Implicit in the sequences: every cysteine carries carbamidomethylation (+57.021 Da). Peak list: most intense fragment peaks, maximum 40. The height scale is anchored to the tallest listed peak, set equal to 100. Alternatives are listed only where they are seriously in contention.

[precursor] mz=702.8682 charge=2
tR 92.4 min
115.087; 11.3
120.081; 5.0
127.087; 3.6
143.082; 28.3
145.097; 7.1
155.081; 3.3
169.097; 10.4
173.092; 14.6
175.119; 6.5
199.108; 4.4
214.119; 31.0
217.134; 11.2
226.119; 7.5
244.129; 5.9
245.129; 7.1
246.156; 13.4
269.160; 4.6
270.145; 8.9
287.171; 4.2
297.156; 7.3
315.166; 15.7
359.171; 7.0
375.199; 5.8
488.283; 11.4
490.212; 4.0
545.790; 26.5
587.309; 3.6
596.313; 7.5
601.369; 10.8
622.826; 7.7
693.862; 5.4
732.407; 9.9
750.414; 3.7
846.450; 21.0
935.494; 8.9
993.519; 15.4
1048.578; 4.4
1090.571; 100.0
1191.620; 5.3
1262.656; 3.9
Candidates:
- AAATPFNMILEAR (confident)
Modified residues: none
Formula: C62H101N17O18S
Precursor error: -0.9 ppm
Bond coverage: 11 of 12
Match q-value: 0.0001
Peak identities: y1 = 175.119, y2 = 246.156, y3 = 375.199, y4 = 488.283, y5 = 601.369, y6 = 732.407, y7 = 846.450, y8 = 993.519, y9 = 1090.571, y9^2+ = 545.790, y10 = 1191.620, y10^2+ = 596.313, y11 = 1262.656, b2 = 143.082, b3 = 214.119, b4 = 315.166, y10-H2O^2+ = 587.309, y11-H2O^2+ = 622.826, b4-H2O = 297.156, a2 = 115.087, a4 = 287.171, precursor-H2O^2+ = 693.862, internal-AT-CO = 145.097, internal-AT-H2O = 155.081, internal-AT = 173.092, internal-TP = 199.108, internal-PF-CO = 217.134, internal-AAT-H2O = 226.119, internal-AAT = 244.129, internal-PF = 245.129, internal-ATP = 270.145, internal-PFN = 359.171, internal-PFNM = 490.212, imm. F = 120.081

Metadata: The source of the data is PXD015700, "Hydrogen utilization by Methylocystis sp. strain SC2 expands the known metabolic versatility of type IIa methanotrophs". The specimen is from Methylocystis hydrogenophila. Sample conditions: strain: SC2; material: cells. enzyme=trypsin. Source instrument: Q Exactive.